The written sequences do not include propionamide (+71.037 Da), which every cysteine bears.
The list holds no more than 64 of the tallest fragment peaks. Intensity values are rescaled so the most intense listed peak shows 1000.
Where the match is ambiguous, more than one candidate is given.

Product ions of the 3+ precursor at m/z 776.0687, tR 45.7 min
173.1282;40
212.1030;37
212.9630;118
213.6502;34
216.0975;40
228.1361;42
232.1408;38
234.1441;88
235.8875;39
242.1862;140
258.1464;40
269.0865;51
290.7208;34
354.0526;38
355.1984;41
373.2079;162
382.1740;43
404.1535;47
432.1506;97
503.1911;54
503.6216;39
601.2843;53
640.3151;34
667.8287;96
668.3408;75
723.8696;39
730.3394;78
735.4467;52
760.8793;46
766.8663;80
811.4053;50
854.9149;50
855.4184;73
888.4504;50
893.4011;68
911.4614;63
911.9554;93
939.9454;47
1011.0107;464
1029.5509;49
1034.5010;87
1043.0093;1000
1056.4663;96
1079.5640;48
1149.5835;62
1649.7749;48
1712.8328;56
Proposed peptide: IKPTRPIGLFM[Oxidation]YYENNPEK 0.90
Mods: oxidation on M11
Formula: C107H164N26O30S
Mass error: +0.7 ppm
Share of listed intensity explained: 55%
Bond coverage: 5 of 18
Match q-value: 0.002
Source protein: Acyl-coenzyme A synthetase ACSM1, mitochondrial (ACSM1, Q9BEA2)
Organism: Bos taurus
Observed mass: 2325.184 Da
Residues the ladder does not order: I1-K2, P3-M11, E14-N16, P17-K19
Ions assigned: 212.1030 = internal NP | 242.1862 = b2 | 258.1464 = y2-18 | 355.1984 = y3-18 | 373.2079 = y3 | 730.3394 = y6 | 893.4011 = y7 | 911.9554 = b15-17(2+) | 1011.0107 = y17-64(2+) | 1034.5010 = y17-17(2+) | 1043.0093 = y17(2+) | 1056.4663 = y8

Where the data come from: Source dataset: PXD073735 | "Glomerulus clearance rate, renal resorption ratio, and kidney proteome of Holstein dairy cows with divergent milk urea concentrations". Origin (species): Bos taurus. The sample: strain: German Holstein; material: kidney cortex and medulla; medium: total mixed ration, 15% crude protein. Protease for the digest: trypsin. MS instrument: Q Exactive HF.